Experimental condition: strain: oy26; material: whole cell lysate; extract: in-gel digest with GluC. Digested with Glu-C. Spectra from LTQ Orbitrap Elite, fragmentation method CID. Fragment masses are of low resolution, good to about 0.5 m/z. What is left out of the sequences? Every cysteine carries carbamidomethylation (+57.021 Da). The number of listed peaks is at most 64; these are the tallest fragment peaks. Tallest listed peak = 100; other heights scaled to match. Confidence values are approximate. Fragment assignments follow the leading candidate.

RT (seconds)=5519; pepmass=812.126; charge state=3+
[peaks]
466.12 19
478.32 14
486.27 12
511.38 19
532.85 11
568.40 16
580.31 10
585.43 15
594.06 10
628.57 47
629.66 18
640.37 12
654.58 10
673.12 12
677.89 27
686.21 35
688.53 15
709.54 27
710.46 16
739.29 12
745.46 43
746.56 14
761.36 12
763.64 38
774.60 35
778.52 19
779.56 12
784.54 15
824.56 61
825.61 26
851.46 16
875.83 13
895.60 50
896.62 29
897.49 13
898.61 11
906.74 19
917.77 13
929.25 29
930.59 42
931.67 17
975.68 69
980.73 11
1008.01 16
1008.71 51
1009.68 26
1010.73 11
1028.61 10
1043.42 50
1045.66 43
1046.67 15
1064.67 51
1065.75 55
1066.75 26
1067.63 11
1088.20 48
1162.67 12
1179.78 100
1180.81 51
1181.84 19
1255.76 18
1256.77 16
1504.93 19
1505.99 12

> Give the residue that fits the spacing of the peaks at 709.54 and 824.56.
Peak-to-peak difference 115.02; matches aspartate (D), residue mass 115.03.

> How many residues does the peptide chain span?
24 amino acid residues.

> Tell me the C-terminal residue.
Glutamate (E)

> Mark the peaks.
* 478.32 = y4
* 688.53 = y6
* 745.46 = y7
* 930.59 = y9
* 1045.66 = y10
* 1255.76 = y12
* 628.57 = y12^2+
* 511.38 = b5
* 709.54 = b7
* 824.56 = b8
* 895.60 = b9
* 1008.71 = b10
* 1065.75 = b11
* 1179.78 = b12
* 1504.93 = b15
* 1043.42 = b21^2+
* 1028.61 = y10-NH3
* 980.73 = a10
* 710.46 = b7 M+1
* 746.56 = y7 M+1
* 825.61 = b8 M+1
* 896.62 = b9 M+1
* 931.67 = y9 M+1
* 1009.68 = b10 M+1
* 1046.67 = y10 M+1
* 1066.75 = b11 M+1
* 1180.81 = b12 M+1
* 1256.77 = y12 M+1
* 1505.99 = b15 M+1

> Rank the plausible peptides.
ALLGRVVDALGNPIDGKGPIKTTE 99%